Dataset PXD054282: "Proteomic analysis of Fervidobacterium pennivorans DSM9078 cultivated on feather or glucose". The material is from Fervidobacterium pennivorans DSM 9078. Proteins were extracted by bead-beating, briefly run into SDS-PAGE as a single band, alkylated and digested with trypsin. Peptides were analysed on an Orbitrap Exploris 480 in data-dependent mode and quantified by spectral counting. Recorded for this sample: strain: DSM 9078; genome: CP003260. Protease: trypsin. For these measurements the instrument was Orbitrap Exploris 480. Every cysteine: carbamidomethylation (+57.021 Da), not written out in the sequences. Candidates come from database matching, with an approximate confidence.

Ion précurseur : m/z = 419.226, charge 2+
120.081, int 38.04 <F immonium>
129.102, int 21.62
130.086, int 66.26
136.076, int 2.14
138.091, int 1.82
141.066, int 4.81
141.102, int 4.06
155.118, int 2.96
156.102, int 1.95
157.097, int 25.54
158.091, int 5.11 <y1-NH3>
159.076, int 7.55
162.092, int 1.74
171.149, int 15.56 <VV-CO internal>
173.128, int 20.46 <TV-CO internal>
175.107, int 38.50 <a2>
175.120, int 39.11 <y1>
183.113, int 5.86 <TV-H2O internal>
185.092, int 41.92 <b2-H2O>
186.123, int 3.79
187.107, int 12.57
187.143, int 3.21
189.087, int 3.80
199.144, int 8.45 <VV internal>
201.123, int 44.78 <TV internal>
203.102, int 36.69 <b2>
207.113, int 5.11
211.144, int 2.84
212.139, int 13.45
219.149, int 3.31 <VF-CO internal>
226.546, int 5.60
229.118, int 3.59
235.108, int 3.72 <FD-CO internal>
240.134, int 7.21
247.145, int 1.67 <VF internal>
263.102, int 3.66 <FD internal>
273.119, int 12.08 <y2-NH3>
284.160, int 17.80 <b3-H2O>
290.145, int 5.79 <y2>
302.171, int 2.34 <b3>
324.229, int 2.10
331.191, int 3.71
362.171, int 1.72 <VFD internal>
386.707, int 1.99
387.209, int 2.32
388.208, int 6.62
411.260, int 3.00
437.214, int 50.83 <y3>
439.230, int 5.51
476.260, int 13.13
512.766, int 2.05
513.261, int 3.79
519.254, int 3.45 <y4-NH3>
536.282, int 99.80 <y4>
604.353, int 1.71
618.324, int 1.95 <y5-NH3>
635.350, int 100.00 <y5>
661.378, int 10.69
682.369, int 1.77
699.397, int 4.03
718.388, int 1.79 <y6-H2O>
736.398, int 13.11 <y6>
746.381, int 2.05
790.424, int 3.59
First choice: TTVVFDR (confidence 0.99)
Formula: C37H60N10O12; Calculated mass: 836.4392 Da; Bond coverage: 6 of 6; Protein's organism: Fervidobacterium pennivorans; Measured neutral mass: 836.437 Da; Cleavage: one end was not made by the enzyme; Order not shown by the fragments: none